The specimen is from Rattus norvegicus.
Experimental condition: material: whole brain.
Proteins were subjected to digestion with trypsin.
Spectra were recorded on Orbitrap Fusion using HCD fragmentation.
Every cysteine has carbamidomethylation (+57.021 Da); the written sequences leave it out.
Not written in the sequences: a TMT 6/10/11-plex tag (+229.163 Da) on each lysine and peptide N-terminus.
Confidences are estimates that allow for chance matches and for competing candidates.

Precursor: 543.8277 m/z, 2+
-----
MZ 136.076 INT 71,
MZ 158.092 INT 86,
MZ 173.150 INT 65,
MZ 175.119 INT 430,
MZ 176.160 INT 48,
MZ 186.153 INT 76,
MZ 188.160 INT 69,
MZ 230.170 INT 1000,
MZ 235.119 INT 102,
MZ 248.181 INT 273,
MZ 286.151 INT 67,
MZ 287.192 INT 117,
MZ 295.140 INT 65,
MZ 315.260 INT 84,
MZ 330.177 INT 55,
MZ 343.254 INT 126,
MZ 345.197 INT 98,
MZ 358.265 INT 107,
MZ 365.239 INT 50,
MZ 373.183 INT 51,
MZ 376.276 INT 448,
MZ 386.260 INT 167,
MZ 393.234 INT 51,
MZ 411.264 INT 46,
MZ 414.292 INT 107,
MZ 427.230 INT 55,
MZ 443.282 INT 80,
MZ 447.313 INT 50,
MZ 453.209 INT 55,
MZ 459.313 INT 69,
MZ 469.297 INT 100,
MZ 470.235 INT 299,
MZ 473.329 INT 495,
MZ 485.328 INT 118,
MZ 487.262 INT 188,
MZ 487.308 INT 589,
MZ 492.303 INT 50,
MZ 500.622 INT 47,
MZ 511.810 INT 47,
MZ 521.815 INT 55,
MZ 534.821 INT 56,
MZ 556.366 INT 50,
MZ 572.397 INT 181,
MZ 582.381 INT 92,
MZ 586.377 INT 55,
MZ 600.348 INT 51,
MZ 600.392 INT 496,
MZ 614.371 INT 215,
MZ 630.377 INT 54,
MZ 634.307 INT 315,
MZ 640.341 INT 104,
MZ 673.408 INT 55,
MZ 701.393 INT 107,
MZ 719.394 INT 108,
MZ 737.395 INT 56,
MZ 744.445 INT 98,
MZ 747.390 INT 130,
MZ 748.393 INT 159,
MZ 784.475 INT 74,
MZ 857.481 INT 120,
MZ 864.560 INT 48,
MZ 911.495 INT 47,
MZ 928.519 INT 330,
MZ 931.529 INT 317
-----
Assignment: GVTIPSQR (firm)
Chemical formula: C44[13C]4H84N13[15N]O14
Explained intensity: 46%
Bond coverage: 6 of 7
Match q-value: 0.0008
From protein: Phosphatidylinositol 3,4,5-trisphosphate 3-phosphatase and dual-specificity protein phosphatase PTEN (Pten, O54857)
Species: Rattus norvegicus
Observed mass: 1085.641 Da
Matched peaks: y1 175.119, y4 487.262, y5 600.348, y6 701.393, b1 287.192, b2 386.260, b3 487.308, b4 600.392, b6 784.475, y1-NH3 158.092, y2-NH3 286.151, y3-NH3 373.183, y4-NH3 470.235, b3-H2O 469.297, b4-H2O 582.381, a2 358.265, a3 459.313, a4 572.397, precursor-H2O 2+ 534.821, int(VTIP) 411.264, cleaved tag 230.170